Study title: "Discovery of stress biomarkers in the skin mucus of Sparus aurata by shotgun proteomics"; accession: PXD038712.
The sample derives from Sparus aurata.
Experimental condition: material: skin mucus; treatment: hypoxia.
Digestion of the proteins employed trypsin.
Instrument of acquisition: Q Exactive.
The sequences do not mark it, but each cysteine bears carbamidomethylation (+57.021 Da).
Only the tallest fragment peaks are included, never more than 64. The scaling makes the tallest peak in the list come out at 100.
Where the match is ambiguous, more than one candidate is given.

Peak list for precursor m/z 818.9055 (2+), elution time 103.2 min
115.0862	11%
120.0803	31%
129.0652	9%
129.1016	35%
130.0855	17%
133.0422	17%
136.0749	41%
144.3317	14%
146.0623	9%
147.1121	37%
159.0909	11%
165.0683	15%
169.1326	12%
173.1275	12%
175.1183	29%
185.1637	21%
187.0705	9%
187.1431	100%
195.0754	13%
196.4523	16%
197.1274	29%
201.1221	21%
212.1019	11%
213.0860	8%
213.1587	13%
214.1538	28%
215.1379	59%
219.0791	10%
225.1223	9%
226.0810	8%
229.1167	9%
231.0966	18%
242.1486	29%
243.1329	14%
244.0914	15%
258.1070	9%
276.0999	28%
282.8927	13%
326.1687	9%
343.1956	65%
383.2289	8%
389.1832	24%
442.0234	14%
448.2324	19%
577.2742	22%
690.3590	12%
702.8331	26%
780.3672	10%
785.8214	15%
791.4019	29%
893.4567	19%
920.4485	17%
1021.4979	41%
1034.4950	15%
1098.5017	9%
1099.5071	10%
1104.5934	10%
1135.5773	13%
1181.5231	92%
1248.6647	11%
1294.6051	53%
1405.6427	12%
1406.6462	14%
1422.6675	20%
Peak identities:
  175.1183 y1+ +R
  448.2324 y3+ +CL
  577.2742 y4+ +E
  690.3590 y5+ +L
  791.4019 y6+ +T
  920.4485 y7+ +E
  1021.4979 y8+ +T
  1181.5231 y9+ +C
  1294.6051 y10+ +I
  1422.6675 y11+ +Q
  215.1379 b2+ +TI
  343.1956 b3+ +Q
  1405.6427 y11-NH3+
  702.8331 y11-H2O++
  197.1274 b2-H2O+
  326.1687 b3-NH3+
  187.1431 a2+
  213.0860 internal TE-H2O
  214.1538 internal IQ-CO
  225.1223 internal LE-H2O
  231.0966 internal TE
  242.1486 internal IQ
  243.1329 internal LE
  133.0422 Imm-C(cam)
  1406.6462 y11-NH3+ 13C
Candidates:
1. TIQICTETLECLR | confident, 99%
Modifications: only the fixed ones
Calculated mass: 1635.7960 Da
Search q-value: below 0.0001
Neutral mass: 1635.796 Da